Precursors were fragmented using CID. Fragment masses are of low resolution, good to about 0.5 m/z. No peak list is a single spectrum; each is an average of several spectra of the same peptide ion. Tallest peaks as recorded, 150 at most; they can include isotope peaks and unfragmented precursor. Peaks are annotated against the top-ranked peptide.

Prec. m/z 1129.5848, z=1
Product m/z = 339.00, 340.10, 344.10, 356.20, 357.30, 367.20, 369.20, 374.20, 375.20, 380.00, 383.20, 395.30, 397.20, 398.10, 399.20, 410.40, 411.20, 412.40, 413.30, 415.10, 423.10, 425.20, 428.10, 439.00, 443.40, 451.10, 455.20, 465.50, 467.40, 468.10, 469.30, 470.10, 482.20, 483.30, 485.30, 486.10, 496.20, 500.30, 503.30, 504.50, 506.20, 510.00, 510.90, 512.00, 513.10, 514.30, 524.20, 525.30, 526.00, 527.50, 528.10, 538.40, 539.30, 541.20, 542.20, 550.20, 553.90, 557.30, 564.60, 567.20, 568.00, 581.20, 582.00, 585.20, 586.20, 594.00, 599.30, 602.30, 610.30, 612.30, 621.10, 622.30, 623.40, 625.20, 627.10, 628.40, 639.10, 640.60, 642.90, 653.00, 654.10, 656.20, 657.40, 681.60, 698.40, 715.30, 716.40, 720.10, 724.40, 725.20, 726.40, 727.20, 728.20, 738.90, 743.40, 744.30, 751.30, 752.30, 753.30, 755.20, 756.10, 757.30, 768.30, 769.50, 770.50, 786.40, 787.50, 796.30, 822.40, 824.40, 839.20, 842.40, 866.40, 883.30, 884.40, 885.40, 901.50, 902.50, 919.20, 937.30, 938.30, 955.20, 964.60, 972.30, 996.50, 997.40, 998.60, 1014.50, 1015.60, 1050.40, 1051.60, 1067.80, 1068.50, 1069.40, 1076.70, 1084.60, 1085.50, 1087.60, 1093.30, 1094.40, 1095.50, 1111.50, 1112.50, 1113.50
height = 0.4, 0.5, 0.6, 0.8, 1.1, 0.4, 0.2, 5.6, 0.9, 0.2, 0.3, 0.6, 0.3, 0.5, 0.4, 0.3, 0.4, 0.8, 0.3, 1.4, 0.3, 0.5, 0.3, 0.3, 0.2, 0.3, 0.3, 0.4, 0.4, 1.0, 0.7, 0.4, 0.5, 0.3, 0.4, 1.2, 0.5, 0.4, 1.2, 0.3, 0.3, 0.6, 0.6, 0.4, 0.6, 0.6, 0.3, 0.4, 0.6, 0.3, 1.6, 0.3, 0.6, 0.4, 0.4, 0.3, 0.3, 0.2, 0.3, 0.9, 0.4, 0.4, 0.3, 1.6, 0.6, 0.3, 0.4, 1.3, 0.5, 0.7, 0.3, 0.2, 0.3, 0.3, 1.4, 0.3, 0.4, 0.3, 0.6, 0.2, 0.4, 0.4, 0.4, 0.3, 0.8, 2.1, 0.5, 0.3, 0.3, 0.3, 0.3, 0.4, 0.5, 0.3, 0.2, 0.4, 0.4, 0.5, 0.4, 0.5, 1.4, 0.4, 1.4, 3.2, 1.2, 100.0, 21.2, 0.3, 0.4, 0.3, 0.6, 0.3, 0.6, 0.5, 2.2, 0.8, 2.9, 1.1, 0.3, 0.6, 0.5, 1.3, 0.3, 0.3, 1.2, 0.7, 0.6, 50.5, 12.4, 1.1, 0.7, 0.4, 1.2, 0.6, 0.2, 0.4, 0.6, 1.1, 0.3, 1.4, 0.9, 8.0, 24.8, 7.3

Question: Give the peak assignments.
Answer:
ion	m/z
y3 +QAR	374.20
y6 +LVE	715.30
y7 +A	786.40
y8 +D	901.50
y9 +I	1014.50
p-H2O	1111.50
p-NH3	1112.50
y3 isotope	375.20
y6 isotope	716.40
y7 isotope	787.50
y8 isotope	902.50
y9 isotope	1015.60

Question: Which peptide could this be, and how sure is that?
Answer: DIDALVEQAR, 99%